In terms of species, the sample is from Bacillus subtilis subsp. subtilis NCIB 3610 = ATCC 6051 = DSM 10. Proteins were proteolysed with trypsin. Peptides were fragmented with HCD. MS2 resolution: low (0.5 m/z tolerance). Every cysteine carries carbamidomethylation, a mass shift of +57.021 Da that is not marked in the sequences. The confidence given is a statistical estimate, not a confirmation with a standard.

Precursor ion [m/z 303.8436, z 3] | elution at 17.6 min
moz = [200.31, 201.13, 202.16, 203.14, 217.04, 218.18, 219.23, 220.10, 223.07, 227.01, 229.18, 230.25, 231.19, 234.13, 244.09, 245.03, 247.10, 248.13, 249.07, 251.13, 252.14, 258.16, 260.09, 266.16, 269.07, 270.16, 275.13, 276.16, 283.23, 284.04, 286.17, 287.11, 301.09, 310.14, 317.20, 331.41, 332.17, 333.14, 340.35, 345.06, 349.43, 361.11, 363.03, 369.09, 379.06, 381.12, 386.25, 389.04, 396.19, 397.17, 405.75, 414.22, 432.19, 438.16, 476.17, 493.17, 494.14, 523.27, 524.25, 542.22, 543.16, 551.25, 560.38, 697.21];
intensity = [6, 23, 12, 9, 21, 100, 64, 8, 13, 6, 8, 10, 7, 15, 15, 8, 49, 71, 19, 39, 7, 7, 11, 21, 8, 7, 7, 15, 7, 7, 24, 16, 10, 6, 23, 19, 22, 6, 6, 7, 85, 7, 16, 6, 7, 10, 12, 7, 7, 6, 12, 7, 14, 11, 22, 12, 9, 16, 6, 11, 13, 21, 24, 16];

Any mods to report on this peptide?
No modifications to list.

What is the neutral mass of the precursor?
908.509 Da, i.e. (m/z − 1.00728) × 3.

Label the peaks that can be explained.
260.09 y(2) +IK; 317.20 y(3) +G; 432.19 y(4) +D; 560.38 y(5) +Q; 697.21 y(6) +H; 349.43 y(6) 2+; 405.75 y(7) 2+ +I; 332.17 b(3)-H2O

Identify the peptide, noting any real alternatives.
VIHQDGIK
Confidence: 99%